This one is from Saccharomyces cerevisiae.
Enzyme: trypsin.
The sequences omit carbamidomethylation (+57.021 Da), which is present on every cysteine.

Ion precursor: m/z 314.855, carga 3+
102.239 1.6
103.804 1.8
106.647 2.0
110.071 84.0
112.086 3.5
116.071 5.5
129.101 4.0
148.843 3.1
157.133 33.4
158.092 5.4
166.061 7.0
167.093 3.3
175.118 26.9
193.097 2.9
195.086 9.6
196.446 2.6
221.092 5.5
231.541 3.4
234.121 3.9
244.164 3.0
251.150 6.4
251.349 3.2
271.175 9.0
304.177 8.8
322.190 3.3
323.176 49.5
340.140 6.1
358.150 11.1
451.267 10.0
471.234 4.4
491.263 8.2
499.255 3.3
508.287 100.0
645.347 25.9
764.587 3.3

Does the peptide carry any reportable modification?
None.

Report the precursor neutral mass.
In daltons, 941.543, from (m/z − 1.00728) × 3.

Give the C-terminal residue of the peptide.
Arginine (R).

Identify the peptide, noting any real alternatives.
IAIHGYLR
How sure: secure
Also possible: none close

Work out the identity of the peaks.
110.071 is imm H | 112.086 is imm R-NH3 | 157.133 is a2+ | 158.092 is y1-NH3+ | 167.093 is int. HG-CO | 175.118 is y1+ | 193.097 is int. GY-CO | 195.086 is int. HG | 221.092 is int. GY | 251.150 is int. IH | 271.175 is y2-NH3+ | 322.190 is int. AIH | 323.176 is y5++ | 358.150 is int. HGY | 451.267 is y3+ | 471.234 is int. IHGY | 491.263 is y4-NH3+ | 508.287 is y4+ | 645.347 is y5+

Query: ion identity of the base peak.
Assignment for m/z 508.287: y4+, i.e. the last 4 residues (GYLR), charge 1+.

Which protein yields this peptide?
Sphingosine-1-phosphate lyase (DPL1, Q05567), residues 41 to 48.

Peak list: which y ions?
y1, y3, y4 and y5.

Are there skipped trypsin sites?
There are none.